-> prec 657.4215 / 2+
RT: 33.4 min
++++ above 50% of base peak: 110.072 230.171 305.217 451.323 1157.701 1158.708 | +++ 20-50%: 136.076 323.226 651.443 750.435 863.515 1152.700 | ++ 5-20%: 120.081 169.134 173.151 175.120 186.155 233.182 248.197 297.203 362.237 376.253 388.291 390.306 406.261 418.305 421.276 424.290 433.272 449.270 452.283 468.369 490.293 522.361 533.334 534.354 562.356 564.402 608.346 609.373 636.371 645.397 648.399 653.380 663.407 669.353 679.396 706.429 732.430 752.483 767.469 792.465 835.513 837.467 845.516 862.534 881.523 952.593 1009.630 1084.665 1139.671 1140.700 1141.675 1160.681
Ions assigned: [(451.32, "y1+ +K(tmtpro)"), (564.40, "y2+ +L"), (651.44, "y3+ +S"), (752.48, "y4+ +T"), (952.59, "y6+ +SL"), (362.24, "b1+ +(tmtpro)-G"), (449.27, "b2+ +S"), (562.36, "b3+ +L"), (663.41, "b4+ +T"), (750.44, "b5+ +S"), (863.52, "b6+ +L"), (424.29, "y5-H2O++"), (645.40, "b4-H2O+"), (732.43, "b5-H2O+"), (845.52, "b6-H2O+"), (421.28, "a2+"), (534.35, "a3+"), (305.22, "tag ion")]
Best hit: (tmtpro)-GSLTSLK(tmtpro)
Assignment confidence: high, 99%
PTMs: a TMTpro tag on the N-terminus and a TMTpro tag on K7
Calculated monoisotopic mass: 1312.8211 Da
Precursor error: +5.6 ppm
Matched intensity: 33%
Backbone bonds with an ion: 6 of 6
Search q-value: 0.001
Protein match: Translation initiation factor IF-2, mitochondrial (Mtif2, Q91YJ5)
Order taken from the database: none

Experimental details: The biological material was derived from Mus musculus. Recorded for this sample: material: medial prefrontal cortex. The proteins were cleaved with trypsin. Mass spectrometer: Orbitrap Fusion Lumos.